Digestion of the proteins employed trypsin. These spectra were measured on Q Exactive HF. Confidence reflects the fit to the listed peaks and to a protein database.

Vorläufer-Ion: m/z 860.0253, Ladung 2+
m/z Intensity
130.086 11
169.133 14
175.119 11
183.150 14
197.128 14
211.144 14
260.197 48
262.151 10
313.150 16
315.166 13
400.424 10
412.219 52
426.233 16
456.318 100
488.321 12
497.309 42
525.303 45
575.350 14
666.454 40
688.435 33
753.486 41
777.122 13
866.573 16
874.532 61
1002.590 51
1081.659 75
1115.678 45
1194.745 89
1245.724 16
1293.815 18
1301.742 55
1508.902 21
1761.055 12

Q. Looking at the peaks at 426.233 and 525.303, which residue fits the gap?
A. The residue matching the gap of 99.070 is valine (V), residue mass 99.068.

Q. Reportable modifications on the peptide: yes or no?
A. Negative.

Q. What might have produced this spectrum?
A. LPTNVLSQISPLPVLK
ID confidence: 99%

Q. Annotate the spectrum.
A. 130.086: y1-NH3+, 169.133: internal PV-CO, 183.150: a2+, 197.128: internal PV, 211.144: b2+, 260.197: y2+, 313.150: internal PTN, 315.166: internal TNV, 412.219: internal PTNV, 426.233: b4+, 456.318: y4+, 497.309: a5+, 525.303: b5+, 666.454: y6+, 753.486: y7+, 866.573: y8+, 1081.659: y10+, 1194.745: y11+, 1245.724: b12-H2O+, 1293.815: y12+, 1508.902: y14+